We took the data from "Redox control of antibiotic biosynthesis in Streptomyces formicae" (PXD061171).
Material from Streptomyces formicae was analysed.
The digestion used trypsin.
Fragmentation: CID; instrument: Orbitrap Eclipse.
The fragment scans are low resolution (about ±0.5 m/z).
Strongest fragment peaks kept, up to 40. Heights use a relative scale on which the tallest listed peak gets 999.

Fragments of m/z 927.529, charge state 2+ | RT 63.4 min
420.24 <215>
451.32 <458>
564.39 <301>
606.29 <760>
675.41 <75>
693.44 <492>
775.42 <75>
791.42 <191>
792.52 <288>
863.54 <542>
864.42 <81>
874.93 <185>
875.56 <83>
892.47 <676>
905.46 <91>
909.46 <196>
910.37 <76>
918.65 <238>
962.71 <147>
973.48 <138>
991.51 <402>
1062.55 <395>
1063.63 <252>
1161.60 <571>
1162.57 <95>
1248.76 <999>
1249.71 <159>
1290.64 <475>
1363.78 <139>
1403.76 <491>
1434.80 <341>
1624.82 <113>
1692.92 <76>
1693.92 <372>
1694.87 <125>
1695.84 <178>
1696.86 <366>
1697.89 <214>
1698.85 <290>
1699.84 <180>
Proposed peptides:
1) [TMTpro]-DADGQTVAVEIK[TMTpro] (0.99)
Molecular formula: C68[13C]14H138N16[15N]4O27; Share of listed intensity explained: 79%; Bonds covered: 10 of 11; From protein: Endonuclease NucS (nucS, A0A291QGE5); Order not shown by the fragments: G4-Q5
Ions assigned:
- b1, 420.24
- y1, 451.32
- y2, 564.39
- b3, 606.29
- y3-H2O, 675.41
- y3, 693.44
- y4-NH3, 775.42
- b5, 791.42
- y4, 792.52
- y5, 863.54
- y5 isotope, 864.42
- b6-NH3, 875.56
- b6, 892.47
- parent-H2O 2+, 918.65
- y6, 962.71
- b7-H2O, 973.48
- b7, 991.51
- b8, 1062.55
- y7, 1063.63
- b9, 1161.60
- b9 isotope, 1162.57
- y9, 1248.76
- y9 isotope, 1249.71
- b10, 1290.64
- y10, 1363.78
- b11, 1403.76
- y11, 1434.80